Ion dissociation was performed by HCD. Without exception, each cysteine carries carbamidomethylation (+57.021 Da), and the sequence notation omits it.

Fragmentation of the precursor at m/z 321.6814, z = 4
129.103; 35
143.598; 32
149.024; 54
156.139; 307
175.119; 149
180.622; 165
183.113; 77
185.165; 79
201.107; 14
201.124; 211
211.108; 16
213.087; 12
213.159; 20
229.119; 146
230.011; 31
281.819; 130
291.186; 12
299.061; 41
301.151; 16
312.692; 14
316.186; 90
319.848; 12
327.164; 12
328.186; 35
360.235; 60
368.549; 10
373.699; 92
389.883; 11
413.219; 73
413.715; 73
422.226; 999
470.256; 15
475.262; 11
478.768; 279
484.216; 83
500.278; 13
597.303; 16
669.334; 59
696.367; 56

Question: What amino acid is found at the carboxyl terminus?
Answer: Arginine [R].

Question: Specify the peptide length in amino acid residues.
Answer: Peptide length = 11 residues.

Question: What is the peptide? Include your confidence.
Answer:
1) VEVLPDRDGKR, probability 99%

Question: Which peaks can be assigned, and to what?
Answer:
175.119: y1
360.235: y3
180.622: y3^2+
475.262: y4
316.186: y5^2+
373.699: y6^2+
422.226: y7^2+
281.819: y7^3+
478.768: y8^2+
229.119: b2
328.186: b3
143.598: y2-17^2+
413.219: y7-18^2+
413.715: y7-17^2+
470.256: y8-17^2+
211.108: b2-18
201.124: a2
185.165: int VL-28
213.087: int PD
213.159: int VL
301.151: int DGK
484.216: int PDRD
669.334: int PDRDGK